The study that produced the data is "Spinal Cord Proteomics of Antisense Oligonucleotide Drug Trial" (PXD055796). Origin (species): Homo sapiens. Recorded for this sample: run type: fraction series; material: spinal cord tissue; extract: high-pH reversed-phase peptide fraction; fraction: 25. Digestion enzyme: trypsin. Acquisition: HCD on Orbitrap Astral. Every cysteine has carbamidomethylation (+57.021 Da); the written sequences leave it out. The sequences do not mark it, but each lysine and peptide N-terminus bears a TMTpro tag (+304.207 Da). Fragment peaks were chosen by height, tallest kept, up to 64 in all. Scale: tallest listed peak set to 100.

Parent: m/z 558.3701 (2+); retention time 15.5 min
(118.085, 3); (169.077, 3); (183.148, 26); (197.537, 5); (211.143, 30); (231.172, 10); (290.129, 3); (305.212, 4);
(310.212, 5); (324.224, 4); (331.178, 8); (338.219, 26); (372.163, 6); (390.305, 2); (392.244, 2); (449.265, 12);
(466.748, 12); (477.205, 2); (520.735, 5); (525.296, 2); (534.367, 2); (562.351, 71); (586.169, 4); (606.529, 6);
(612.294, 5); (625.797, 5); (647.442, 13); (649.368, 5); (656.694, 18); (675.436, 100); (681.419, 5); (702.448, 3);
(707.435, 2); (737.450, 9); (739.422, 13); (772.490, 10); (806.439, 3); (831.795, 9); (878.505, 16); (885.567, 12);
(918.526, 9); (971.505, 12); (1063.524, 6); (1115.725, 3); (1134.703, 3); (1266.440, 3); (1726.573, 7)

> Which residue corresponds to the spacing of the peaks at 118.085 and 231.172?
The difference is 113.087, which corresponds to leucine or isoleucine (L/I), residue mass 113.084.

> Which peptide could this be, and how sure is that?
  SGILPILV (90%)
  SGLLPILV (10%)

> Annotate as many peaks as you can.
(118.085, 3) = y1; (169.077, 3) = ?; (183.148, 26) = int. LP-CO; (197.537, 5) = ?; (211.143, 30) = int. LP; (231.172, 10) = y2; (290.129, 3) = ?; (305.212, 4) = whole tag;
(310.212, 5) = ?; (324.224, 4) = int. ILP; (331.178, 8) = ?; (338.219, 26) = ?; (372.163, 6) = ?; (390.305, 2) = ?; (392.244, 2) = b1; (449.265, 12) = b2;
(466.748, 12) = ?; (477.205, 2) = ?; (520.735, 5) = ?; (525.296, 2) = ?; (534.367, 2) = ?; (562.351, 71) = b3; (586.169, 4) = ?; (606.529, 6) = ?;
(612.294, 5) = ?; (625.797, 5) = ?; (647.442, 13) = a4; (649.368, 5) = ?; (656.694, 18) = ?; (675.436, 100) = b4; (681.419, 5) = ?; (702.448, 3) = ?;
(707.435, 2) = ?; (737.450, 9) = ?; (739.422, 13) = ?; (772.490, 10) = b5; (806.439, 3) = ?; (831.795, 9) = ?; (878.505, 16) = ?; (885.567, 12) = b6;
(918.526, 9) = ?; (971.505, 12) = ?; (1063.524, 6) = ?; (1115.725, 3) = parent; (1134.703, 3) = ?; (1266.440, 3) = ?; (1726.573, 7) = ?

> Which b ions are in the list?
b1, b2, b3, b4, b5 and b6.